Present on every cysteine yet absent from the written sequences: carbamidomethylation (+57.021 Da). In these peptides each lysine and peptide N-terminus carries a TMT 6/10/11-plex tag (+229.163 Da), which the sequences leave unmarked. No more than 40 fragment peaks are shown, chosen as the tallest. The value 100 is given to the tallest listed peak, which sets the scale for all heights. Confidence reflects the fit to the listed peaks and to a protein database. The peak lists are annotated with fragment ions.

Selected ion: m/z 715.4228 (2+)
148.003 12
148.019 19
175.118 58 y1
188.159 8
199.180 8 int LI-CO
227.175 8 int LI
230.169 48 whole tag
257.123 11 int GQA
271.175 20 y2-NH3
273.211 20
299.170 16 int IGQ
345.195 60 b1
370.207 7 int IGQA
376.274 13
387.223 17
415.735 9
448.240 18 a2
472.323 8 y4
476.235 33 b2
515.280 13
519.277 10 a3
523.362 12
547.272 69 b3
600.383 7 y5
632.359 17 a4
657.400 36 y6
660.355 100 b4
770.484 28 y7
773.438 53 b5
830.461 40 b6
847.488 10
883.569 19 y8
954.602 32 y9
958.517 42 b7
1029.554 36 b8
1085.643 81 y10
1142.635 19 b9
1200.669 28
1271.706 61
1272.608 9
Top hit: DMALIGQALIR, probability 99%
Modified residues: only the fixed ones
Theoretical neutral mass: 1428.8326 Da
Matched intensity: 79%
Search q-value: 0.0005
Measured neutral mass: 1428.831 Da

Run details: Proteolysis: trypsin. Measurements were performed with Orbitrap Fusion Lumos as the instrument.